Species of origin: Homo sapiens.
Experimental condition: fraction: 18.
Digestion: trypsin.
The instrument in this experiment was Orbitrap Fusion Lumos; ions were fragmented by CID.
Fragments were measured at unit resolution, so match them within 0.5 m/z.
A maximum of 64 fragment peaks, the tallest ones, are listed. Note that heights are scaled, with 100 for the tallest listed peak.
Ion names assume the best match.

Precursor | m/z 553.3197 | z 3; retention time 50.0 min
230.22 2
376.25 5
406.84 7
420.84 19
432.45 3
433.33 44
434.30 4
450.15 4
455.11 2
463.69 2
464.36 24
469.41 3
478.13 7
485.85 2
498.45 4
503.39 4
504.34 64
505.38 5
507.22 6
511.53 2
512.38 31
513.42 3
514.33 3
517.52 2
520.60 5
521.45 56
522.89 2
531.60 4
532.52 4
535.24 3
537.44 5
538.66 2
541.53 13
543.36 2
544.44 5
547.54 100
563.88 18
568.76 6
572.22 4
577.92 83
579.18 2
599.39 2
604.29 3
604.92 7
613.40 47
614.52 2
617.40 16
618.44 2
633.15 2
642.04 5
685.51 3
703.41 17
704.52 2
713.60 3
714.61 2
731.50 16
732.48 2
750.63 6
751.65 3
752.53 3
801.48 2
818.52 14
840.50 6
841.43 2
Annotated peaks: 376.25: y1, 420.84: b5++, 433.33: y2, 434.30: y2 isotope, 464.36: b6++, 504.34: y3, 505.38: y3 isotope, 512.38: b7-H2O++, 521.45: b7++, 544.44: a3, 547.54: prec-H2O+++, 577.92: b8++, 599.39: y4-H2O, 613.40: b9++, 617.40: y4, 618.44: y4 isotope, 703.41: b4, 704.52: b4 isotope, 731.50: y5, 732.48: y5 isotope, 818.52: y6, 840.50: b5, 841.43: b5 isotope
Call: (+229.16)-IQTMHSNLAGK(+229.16)
Chance of being right: 0.99
Formula: C66[13C]8H126N18[15N]2O20S
Theoretical neutral mass: 1656.9387 Da
Mass error: -0.9 ppm
Share of listed intensity explained: 77%
Cleavages seen: 7 of 10
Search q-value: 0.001
Measured neutral mass: 1656.937 Da
Order not shown by the fragments: I1-M4